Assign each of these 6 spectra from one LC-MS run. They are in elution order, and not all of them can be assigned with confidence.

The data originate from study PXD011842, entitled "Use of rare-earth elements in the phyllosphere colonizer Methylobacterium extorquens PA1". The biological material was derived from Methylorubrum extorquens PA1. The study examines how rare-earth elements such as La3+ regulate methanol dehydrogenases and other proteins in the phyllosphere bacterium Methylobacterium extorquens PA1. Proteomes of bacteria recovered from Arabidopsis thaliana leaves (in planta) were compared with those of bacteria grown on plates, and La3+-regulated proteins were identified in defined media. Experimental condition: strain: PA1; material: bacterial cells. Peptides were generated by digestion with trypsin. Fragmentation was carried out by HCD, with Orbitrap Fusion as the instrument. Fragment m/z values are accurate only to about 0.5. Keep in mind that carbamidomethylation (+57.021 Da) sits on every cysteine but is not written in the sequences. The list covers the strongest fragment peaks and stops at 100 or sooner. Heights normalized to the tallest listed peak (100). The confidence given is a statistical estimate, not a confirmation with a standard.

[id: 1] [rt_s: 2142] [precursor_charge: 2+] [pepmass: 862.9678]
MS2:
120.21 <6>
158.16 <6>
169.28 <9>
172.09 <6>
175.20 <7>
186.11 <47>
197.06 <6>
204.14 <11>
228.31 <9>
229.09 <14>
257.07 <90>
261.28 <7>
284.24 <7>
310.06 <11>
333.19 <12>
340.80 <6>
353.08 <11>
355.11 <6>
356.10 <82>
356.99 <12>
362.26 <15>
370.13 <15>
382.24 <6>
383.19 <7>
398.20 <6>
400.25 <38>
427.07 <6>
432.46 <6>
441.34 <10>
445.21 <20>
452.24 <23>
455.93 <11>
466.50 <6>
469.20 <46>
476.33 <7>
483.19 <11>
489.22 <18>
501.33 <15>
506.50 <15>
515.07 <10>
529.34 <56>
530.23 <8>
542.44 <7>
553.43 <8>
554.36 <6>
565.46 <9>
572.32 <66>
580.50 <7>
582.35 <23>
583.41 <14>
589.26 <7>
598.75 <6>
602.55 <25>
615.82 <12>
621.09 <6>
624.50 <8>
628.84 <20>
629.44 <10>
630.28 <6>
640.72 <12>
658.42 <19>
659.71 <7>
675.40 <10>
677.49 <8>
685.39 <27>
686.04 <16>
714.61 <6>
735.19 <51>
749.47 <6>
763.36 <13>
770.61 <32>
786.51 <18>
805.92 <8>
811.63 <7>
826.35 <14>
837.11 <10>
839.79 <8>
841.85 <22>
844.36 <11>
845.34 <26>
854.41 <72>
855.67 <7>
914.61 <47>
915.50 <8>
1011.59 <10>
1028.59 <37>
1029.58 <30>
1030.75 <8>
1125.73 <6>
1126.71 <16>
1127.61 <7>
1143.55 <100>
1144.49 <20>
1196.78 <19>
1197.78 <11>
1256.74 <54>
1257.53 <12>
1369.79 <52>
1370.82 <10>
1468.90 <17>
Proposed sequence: NAAVLINN[+0.9840]QKEPVGTR - 0.60; alternatively NAAVLIN[+0.9840]NQKEPVGTR - 0.30; alternatively NAAVLINNQ[+0.9840]KEPVGTR - 0.05
What each peak is, assuming the first:
| m/z | ion |
|---|---|
| 175.20 | y1+ |
| 186.11 | b2+ |
| 229.09 | a3+ |
| 257.07 | b3+ |
| 333.19 | y3+ |
| 356.10 | b4+ |
| 356.99 | b4+ iso1 |
| 432.46 | y4+ |
| 441.34 | a5+ |
| 452.24 | b5-NH3+ |
| 469.20 | b5+ |
| 529.34 | y5+ |
| 530.23 | y5+ iso1 |
| 565.46 | b6-NH3+ |
| 572.32 | y10++ |
| 582.35 | b6+ |
| 628.84 | y11++ |
| 658.42 | y6+ |
| 685.39 | y12++ |
| 735.19 | y13++ |
| 770.61 | y14++ |
| 786.51 | y7+ |
| 805.92 | y15++ |
| 811.63 | b8+ |
| 854.41 | prec-H2O++ |
| 914.61 | y8+ |
| 915.50 | y8+ iso1 |
| 1011.59 | y9-H2O+ |
| 1029.58 | y9+ |
| 1030.75 | y9+ iso1 |
| 1125.73 | y10-H2O+ |
| 1143.55 | y10+ |
| 1144.49 | y10+ iso1 |
| 1196.78 | b11+ |
| 1197.78 | b11+ iso1 |
| 1256.74 | y11+ |
| 1369.79 | y12+ |
| 1370.82 | y12+ iso1 |
| 1468.90 | y13+ |

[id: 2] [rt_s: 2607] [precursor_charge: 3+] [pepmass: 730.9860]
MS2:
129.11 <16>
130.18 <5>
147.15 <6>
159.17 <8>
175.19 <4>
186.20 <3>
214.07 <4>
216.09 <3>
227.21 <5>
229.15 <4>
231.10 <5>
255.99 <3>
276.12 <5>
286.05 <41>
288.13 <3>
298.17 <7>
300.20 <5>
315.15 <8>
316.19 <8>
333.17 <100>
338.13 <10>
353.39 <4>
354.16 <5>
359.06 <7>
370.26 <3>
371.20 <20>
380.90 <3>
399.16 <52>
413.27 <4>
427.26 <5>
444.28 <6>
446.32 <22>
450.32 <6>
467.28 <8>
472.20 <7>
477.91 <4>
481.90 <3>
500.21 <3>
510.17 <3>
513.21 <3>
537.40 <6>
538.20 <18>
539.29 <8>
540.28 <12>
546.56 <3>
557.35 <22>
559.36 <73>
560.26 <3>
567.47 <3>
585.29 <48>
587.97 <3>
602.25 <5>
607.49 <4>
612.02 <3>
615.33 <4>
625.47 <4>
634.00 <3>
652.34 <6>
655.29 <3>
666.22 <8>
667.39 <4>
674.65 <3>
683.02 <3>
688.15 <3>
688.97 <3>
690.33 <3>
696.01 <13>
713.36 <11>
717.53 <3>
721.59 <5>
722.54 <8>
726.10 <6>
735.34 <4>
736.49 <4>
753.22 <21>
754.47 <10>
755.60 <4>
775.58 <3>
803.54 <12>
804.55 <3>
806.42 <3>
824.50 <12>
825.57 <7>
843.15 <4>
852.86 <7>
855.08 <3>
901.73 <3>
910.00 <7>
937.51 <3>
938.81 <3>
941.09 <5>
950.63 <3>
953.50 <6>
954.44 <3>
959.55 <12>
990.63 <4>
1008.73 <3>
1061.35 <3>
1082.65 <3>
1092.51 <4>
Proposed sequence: [+43.0058]-GKTFEDEGTTEEASQAEYR - 0.55; alternatively GK[+43.0058]TFEDEGTTEEASQAEYR - 0.10; alternatively something unlisted - 0.35
What each peak is, assuming the first:
| m/z | ion |
|---|---|
| 175.19 | y1+ |
| 229.15 | b2+ |
| 338.13 | y2+ |
| 467.28 | y3+ |
| 538.20 | y4+ |
| 539.29 | y4+ iso1 |
| 666.22 | y5+ |
| 667.39 | y5+ iso1 |
| 753.22 | y6+ |
| 824.50 | y7+ |
| 825.57 | y7+ iso1 |
| 953.50 | y8+ |
| 954.44 | y8+ iso1 |

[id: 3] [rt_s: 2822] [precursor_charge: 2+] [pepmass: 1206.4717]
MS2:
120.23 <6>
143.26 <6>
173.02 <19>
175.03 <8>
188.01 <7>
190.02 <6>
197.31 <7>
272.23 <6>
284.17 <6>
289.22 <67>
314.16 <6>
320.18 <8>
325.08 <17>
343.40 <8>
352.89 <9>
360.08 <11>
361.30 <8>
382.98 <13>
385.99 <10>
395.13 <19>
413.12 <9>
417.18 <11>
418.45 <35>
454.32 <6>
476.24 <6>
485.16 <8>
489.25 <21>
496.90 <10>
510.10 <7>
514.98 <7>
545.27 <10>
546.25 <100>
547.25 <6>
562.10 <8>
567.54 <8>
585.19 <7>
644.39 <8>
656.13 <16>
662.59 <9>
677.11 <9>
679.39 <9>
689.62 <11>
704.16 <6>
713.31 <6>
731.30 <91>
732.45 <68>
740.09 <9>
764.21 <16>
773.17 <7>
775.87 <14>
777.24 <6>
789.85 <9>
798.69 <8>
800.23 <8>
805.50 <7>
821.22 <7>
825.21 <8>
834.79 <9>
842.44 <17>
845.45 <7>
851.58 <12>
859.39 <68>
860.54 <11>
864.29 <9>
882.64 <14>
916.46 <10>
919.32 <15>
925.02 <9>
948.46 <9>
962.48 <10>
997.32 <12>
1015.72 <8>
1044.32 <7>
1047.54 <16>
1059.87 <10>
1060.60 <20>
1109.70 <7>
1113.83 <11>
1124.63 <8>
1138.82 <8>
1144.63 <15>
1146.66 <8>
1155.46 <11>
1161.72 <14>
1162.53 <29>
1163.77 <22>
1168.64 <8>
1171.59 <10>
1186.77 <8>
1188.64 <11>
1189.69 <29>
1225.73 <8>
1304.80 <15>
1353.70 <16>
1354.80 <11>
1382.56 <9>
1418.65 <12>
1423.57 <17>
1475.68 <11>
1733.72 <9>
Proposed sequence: N[+0.9840]GFDEDEEGDDETVQGQGAEGGR - 0.98
Explained intensity: 39%; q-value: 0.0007
What each peak is:
| m/z | ion |
|---|---|
| 120.23 | F immonium |
| 173.02 | b2+ |
| 175.03 | y1+ |
| 272.23 | y3-NH3+ |
| 289.22 | y3+ |
| 320.18 | b3+ |
| 417.18 | b4-H2O+ |
| 418.45 | y4+ |
| 489.25 | y5+ |
| 546.25 | y6+ |
| 713.31 | y8-H2O+ |
| 731.30 | y8+ |
| 842.44 | y9-NH3+ |
| 859.39 | y9+ |
| 860.54 | y9+ iso1 |
| 919.32 | b8-H2O+ |
| 925.02 | y18++ |
| 1171.59 | y12-NH3+ |
| 1188.64 | y12+ |
| 1418.65 | y14+ |
| 1475.68 | y15+ |
| 1733.72 | y17+ |

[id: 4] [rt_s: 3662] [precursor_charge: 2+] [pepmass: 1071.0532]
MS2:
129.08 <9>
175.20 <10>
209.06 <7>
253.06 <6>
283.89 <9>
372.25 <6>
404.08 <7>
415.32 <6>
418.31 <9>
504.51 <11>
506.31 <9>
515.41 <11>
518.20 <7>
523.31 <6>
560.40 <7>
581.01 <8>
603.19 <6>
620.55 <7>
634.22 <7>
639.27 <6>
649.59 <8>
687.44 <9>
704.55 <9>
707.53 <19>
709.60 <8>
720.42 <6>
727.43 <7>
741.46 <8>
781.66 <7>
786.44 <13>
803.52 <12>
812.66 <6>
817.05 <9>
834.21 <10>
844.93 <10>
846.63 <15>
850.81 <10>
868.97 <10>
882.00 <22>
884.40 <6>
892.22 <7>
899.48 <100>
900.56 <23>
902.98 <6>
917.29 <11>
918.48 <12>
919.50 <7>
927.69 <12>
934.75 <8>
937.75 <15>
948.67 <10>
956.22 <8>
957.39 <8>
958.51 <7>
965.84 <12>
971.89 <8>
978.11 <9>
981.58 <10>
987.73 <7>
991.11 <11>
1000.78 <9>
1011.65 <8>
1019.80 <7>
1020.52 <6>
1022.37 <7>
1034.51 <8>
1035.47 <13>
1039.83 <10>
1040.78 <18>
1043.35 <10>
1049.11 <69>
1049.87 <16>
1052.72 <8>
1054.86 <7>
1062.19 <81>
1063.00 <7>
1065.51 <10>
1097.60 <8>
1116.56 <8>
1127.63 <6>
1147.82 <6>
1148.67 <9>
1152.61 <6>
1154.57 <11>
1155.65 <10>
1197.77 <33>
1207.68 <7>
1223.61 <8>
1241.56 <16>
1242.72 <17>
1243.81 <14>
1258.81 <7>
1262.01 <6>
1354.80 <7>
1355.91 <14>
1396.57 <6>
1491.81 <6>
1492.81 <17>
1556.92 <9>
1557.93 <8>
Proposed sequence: ETLPHAHISGGVSNLSFAFR with an M+1 precursor - 0.85; alternatively something unlisted - 0.15
Explained intensity: 21%; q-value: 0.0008
What each peak is:
| m/z | ion |
|---|---|
| 175.20 | y1+ |
| 523.31 | y4-NH3+ |
| 560.40 | b5-H2O+ |
| 786.44 | b7+ |
| 899.48 | b8+ |
| 900.56 | b8+ iso1 |
| 1040.78 | y9+ |
| 1043.35 | b10+ |
| 1097.60 | y10+ |
| 1154.57 | y11+ |
| 1223.61 | y12-H2O+ |
| 1241.56 | y12+ |
| 1354.80 | y13+ |
| 1491.81 | y14+ |

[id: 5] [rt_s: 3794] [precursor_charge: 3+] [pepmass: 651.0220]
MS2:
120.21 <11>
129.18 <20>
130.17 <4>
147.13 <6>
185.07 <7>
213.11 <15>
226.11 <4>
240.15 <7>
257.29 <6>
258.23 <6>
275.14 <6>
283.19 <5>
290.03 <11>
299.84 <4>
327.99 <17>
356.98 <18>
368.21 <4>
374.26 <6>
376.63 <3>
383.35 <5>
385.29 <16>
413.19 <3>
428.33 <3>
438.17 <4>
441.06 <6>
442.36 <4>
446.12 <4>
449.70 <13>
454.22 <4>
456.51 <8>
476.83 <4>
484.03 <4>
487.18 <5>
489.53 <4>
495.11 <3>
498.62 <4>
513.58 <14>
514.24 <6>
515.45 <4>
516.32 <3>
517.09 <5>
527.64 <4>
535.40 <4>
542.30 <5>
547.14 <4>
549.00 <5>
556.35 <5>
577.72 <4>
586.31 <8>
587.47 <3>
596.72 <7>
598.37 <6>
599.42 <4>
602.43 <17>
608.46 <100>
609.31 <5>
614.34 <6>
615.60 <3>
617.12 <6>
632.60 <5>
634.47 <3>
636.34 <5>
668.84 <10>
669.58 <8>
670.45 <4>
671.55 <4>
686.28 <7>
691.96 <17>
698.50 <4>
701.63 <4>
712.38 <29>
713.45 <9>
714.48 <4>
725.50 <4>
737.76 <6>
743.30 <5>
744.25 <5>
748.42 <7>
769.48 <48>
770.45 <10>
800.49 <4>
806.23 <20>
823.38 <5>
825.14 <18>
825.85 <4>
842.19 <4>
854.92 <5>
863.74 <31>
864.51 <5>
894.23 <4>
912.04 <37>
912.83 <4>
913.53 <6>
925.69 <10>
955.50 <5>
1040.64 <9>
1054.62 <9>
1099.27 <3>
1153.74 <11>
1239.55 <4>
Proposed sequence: GAPDDLTKLN[+0.9840]GVGPQLVQK - 0.98
Explained intensity: 51%; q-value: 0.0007
What each peak is:
| m/z | ion |
|---|---|
| 129.18 | b2+ or y1-H2O+ |
| 147.13 | y1+ |
| 226.11 | b3+ |
| 275.14 | y2+ |
| 356.98 | y6++ |
| 374.26 | y3+ |
| 385.29 | y7++ |
| 456.51 | b9++ |
| 513.58 | b10++ |
| 542.30 | b11++ |
| 598.37 | y5-NH3+ |
| 608.46 | y17+++ |
| 668.84 | b14++ |
| 691.96 | y13++ |
| 712.38 | y6+ |
| 713.45 | y6+ iso1 |
| 769.48 | y7+ |
| 770.45 | y7+ iso1 |
| 806.23 | y15++ |
| 863.74 | y16++ |
| 912.04 | y17++ |
| 925.69 | y9+ |
| 1040.64 | y10+ |
| 1153.74 | y11+ |

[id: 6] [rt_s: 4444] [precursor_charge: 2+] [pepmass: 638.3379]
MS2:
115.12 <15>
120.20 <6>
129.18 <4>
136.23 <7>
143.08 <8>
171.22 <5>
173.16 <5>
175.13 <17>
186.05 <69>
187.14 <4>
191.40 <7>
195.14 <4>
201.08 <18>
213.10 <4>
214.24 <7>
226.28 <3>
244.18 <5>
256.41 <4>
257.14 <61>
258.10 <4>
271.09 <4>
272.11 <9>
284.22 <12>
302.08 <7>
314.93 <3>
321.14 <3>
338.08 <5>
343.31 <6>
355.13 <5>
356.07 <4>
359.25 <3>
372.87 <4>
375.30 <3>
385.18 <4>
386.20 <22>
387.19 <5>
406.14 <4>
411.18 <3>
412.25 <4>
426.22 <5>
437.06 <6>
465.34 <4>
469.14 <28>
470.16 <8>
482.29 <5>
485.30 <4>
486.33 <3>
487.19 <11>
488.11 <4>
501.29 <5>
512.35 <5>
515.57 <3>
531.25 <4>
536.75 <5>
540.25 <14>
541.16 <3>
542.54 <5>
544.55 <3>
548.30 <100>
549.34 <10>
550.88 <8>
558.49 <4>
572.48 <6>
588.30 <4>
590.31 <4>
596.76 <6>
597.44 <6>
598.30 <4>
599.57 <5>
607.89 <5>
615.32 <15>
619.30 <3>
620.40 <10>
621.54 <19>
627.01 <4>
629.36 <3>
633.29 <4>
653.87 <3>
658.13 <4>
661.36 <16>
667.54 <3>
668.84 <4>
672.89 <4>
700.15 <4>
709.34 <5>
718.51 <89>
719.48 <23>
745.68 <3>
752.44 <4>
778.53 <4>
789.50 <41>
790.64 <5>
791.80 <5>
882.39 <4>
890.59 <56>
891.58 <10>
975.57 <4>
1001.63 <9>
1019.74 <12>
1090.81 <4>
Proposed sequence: [+43.0058]-AAAETAGLPLYR - 0.90
Explained intensity: 63%; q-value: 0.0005
What each peak is:
| m/z | ion |
|---|---|
| 115.12 | b1+ |
| 175.13 | y1+ |
| 186.05 | b2+ |
| 257.14 | b3+ |
| 321.14 | y2-NH3+ |
| 386.20 | b4+ |
| 387.19 | b4+ iso1 |
| 469.14 | b5-H2O+ |
| 470.16 | b5-H2O+ iso1 |
| 487.19 | b5+ |
| 488.11 | b5+ iso1 |
| 540.25 | b6-H2O+ |
| 541.16 | b6-H2O+ iso1 |
| 548.30 | y4+ |
| 549.34 | y4+ iso1 |
| 615.32 | b7+ |
| 661.36 | y5+ |
| 718.51 | y6+ |
| 719.48 | y6+ iso1 |
| 789.50 | y7+ |
| 790.64 | y7+ iso1 |
| 890.59 | y8+ |
| 891.58 | y8+ iso1 |
| 1001.63 | y9-H2O+ |
| 1019.74 | y9+ |